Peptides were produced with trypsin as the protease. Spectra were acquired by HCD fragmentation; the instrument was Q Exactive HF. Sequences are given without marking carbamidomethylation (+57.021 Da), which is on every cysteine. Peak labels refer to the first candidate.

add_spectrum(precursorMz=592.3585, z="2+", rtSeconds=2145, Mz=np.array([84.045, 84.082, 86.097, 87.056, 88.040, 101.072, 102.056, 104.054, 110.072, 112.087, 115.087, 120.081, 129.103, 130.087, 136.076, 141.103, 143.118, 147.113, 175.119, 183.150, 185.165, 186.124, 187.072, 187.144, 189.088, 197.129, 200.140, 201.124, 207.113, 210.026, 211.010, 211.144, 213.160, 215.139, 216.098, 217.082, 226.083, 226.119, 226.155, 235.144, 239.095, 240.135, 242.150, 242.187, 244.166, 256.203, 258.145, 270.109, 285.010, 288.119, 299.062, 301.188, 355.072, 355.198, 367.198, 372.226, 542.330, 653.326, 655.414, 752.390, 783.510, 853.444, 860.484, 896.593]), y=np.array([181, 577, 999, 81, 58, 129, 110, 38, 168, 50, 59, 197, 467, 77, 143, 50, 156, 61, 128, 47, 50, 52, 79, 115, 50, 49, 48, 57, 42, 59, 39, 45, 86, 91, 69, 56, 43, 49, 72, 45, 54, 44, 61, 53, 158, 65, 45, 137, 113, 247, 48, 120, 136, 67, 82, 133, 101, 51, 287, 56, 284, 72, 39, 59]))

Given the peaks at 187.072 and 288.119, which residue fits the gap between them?
The gap amounts to 101.047; the matching residue is threonine (T) at residue mass 101.048.

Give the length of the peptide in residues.
Its length is 12 residues.

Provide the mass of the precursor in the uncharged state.
The m/z less the proton mass (1.00728), all multiplied by 2, is 1182.702 Da.

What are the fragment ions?
y1 +K (147.11); y2 +P (244.17); y3 +G (301.19); y4 +A (372.23); y6 +GI (542.33); y7 +I (655.41); y8 +K (783.51); y9 +I (896.59); b2 +AD (187.07); b3 +T (288.12); y1-H2O (129.10); y1-NH3 (130.09); y2-H2O (226.16); y4-NH3 (355.20); b3-H2O (270.11); int AGP (226.12); int GIA (242.15); immonium K-NH3 (84.08); immonium L/I (86.10); immonium D (88.04)

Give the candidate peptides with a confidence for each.
ADTIKIGIAGPK
ID confidence: 99%

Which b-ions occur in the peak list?
b2 and b3.

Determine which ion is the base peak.
The ion at m/z 86.097 is immonium L/I, corresponding to the immonium ion of leucine or isoleucine.

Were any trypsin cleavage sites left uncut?
The count is 1, after K5.